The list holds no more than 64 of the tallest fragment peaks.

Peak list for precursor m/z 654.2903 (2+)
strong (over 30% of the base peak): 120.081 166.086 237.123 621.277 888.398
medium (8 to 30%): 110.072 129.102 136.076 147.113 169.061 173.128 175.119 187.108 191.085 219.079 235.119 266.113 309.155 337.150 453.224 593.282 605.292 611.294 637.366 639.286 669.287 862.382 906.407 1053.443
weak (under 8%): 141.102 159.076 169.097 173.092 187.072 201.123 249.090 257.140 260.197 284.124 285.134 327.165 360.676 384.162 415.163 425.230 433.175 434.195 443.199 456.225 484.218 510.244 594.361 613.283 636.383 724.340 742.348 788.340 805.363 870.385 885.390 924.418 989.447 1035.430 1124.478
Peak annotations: 120.081 [immonium F], 166.086 [y1], 621.277 [b6-H2O], 237.123 [y2], 266.113 [b3-H2O], 110.072 [immonium H], 1053.443 [b10-H2O], 906.407 [b9-H2O], 639.286 [b6], 337.150 [b4-H2O], 605.292 [y6-CH4SO], 669.287 [y6], 169.061 [b2-H2O], 191.085 [internal-M(+15.99)A-CO], 235.119 [internal-HP], 453.224 [internal-PAFH], 611.294 [a6], 219.079 [internal-M(+15.99)A], 187.072 [b2], 433.175 [internal-PSTM(+15.99)], 249.090 [internal-TM(+15.99)], 805.363 [b8-H2O], 285.134 [internal-FH], 742.348 [y7-CH4SO], 484.218 [b5-H2O], 788.340 [y7-H2O], 169.097 [internal-PA], 284.124 [b3], 384.162 [y3], 141.102 [internal-PA-CO], 159.076 [a2], 924.418 [b9], 257.140 [internal-FH-CO], 1124.478 [b11-H2O]
Peptide call: EGPAFHPSTM(+15.99)AF
P(correct): 0.99
Modified residues: oxidation on M10
Mass error: +0.6 ppm
Bonds covered: 6 of 11
Taxon: Homo sapiens
Specificity: one end was not made by the enzyme
Order not shown by the fragments: E1-G2, A4-H6, P7-T9

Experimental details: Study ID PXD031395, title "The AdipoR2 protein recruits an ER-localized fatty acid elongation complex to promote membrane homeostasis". The study's record names Caenorhabditis elegans and Homo sapiens. Conditions of this sample: strain: HEK293; material: cells; genotype: HA::AdipoR2 stable expression; extract: anti-HA immunoprecipitate; method: Q Exactive HF, HCD. enzyme=trypsin. Note that fragmentation was by HCD.